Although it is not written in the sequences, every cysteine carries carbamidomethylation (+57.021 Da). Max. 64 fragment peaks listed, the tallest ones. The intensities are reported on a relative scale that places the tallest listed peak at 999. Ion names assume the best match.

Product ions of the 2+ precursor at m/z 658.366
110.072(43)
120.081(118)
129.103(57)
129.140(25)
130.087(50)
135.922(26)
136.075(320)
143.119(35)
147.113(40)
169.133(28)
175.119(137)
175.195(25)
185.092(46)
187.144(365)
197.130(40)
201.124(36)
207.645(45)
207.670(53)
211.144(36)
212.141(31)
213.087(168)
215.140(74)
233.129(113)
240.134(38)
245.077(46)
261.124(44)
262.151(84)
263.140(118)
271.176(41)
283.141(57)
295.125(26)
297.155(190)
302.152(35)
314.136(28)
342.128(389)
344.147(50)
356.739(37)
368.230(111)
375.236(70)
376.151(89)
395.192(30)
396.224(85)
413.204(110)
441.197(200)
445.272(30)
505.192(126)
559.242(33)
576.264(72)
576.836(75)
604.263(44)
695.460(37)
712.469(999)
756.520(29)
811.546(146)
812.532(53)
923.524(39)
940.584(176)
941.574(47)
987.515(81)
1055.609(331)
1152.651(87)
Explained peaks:
- y6, 712.469
- internal-PDE, 342.128
- internal-LT-CO, 187.144
- y9, 1055.609
- imm Y, 136.075
- internal-PDEV, 441.197
- y8, 940.584
- internal-PD, 213.087
- y7, 811.546
- y1, 175.119
- b4, 505.192
- a2, 233.129
- b3, 376.151
- y10, 1152.651
- y10²⁺, 576.836
- internal-LT, 215.140
- a5, 576.264
- internal-DEV, 344.147
- internal-DE, 245.077
- internal-PD-CO, 185.092
- b5, 604.263
- b2, 261.124
- y2-NH3, 271.176
- internal-VP, 197.130
- y6²⁺, 356.739
- internal-PL, 211.144
- internal-VP-CO, 169.133
Suggested sequence: YPDEVPLTILR
Confidence in the match: 99%
Next best: none close
Mods: none
Molecular formula: C61H98N14O18
Explained intensity: 69%
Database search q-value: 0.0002
Neutral mass: 1314.717 Da
Order taken from the database: P6-L10

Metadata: The proteins were cleaved with trypsin. Run on Q Exactive, fragmented with HCD.